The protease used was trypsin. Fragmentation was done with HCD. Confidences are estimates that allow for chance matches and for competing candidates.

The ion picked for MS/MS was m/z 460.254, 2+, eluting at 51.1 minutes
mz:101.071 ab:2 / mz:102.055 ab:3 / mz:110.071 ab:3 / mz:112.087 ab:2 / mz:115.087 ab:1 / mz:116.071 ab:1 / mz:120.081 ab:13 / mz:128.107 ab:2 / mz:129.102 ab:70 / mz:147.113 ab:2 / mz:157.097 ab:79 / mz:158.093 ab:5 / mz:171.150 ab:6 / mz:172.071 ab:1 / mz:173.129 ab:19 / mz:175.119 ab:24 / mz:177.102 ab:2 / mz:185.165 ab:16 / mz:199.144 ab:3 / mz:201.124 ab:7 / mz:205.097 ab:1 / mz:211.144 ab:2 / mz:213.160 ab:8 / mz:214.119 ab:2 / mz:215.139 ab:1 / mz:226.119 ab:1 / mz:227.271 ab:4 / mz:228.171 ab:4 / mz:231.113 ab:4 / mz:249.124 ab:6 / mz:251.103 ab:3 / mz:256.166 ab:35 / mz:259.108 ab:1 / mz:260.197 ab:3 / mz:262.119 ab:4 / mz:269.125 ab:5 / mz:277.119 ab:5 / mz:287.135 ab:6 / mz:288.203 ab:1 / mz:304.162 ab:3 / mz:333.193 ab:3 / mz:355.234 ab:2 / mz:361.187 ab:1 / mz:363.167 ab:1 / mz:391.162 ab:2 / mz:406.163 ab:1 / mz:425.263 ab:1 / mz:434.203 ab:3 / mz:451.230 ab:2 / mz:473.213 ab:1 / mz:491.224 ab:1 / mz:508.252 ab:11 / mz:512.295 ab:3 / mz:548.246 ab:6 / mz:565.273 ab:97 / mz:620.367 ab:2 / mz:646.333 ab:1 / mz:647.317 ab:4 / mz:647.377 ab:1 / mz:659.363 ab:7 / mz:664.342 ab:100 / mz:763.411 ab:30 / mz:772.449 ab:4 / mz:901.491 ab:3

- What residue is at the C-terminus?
  That is arginine (R).

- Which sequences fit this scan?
  #1 (+43.01)-LVVGGFER - probable

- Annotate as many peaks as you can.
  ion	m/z
immonium E	102.055
immonium R-NH3	112.087
immonium F	120.081
a1	129.102
b1	157.097
y1-NH3	158.093
internal VV-CO	171.150
y1	175.119
internal GF-CO	177.102
internal VV	199.144
internal GF	205.097
internal VGG	214.119
a2	228.171
internal FE-CO	249.124
b2	256.166
internal FE-H2O	259.108
internal GGF	262.119
internal FE	277.119
y2-NH3	287.135
y2	304.162
b3	355.234
internal VGGF	361.187
internal GGFE	391.162
y3-NH3	434.203
y3	451.230
y4-NH3	491.224
y4	508.252
y5-NH3	548.246
y5	565.273
y6-H2O	646.333
y6-NH3	647.317
y6	664.342
y7	763.411

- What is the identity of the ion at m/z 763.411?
  m/z 763.411 is assigned as y7, that is, the last 7 residues (VVGGFER), charge 1+.

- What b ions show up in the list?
  b1, b2 and b3.